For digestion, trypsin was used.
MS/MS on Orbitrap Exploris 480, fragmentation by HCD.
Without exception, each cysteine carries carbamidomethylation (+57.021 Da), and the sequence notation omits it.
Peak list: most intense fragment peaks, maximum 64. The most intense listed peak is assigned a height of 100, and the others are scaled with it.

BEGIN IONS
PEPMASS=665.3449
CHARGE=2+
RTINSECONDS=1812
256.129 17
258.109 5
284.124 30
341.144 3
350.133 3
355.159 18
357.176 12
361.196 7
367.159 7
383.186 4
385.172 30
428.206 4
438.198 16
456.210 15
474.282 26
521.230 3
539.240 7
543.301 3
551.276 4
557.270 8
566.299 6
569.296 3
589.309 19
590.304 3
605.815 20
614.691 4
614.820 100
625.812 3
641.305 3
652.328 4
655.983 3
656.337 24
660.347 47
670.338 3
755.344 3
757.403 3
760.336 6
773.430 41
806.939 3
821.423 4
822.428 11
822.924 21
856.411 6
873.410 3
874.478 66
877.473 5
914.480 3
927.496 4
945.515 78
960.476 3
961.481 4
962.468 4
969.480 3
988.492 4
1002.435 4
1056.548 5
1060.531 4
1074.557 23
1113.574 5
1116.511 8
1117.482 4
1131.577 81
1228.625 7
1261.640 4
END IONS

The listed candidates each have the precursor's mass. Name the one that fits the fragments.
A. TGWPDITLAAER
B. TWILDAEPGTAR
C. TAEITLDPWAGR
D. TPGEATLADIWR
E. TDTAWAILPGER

Candidate D: TPGEATLADIWR.

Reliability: 0.99
Assignments: y11(2+) = 614.820, y10 = 1131.577, y8 = 945.515, y7 = 874.478, y5 = 660.347, y6 = 773.430, b4 = 385.172, int PGE = 284.124, y3 = 474.282, precursor-H2O(2+) = 656.337, y9 = 1074.557, y11-H2O(2+) = 605.815, y4 = 589.309, int PGEA = 355.159, b3 = 256.129, b5-H2O = 438.198, b5 = 456.210, a4 = 357.176, y2 = 361.196, y11 = 1228.625, b6-H2O = 539.240, b4-H2O = 367.159, b9 = 856.411, y10-H2O = 1113.574, y9-H2O = 1056.548, int GEA = 258.109, b7-H2O = 652.328, y8-H2O = 927.496, b10 = 969.480, int PGEATL = 569.296, b7 = 670.338